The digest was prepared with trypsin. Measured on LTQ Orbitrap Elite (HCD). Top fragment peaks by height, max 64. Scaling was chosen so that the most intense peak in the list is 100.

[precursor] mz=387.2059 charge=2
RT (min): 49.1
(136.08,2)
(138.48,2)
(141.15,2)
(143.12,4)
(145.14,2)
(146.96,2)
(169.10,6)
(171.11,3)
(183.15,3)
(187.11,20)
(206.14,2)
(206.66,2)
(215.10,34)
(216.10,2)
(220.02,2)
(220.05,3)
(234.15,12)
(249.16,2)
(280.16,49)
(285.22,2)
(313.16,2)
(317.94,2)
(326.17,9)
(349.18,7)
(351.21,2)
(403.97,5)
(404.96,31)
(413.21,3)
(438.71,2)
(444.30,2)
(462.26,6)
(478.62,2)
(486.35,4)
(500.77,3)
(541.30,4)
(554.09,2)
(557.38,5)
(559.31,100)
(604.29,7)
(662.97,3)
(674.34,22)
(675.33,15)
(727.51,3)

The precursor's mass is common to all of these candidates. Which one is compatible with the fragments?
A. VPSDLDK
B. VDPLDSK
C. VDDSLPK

B, i.e. VDPLDSK. Matched b and y ions stand at 1 for A, 7 for B and 4 for C.

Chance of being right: 99%
Fragment assignments:
ion	m/z
a2	187.11
b2	215.10
y2	234.15
y5++	280.16
DPL internal	326.17
y3	349.18
PLDS internal	413.21
y4	462.26
y5-H2O	541.30
y5	559.31
y6	674.34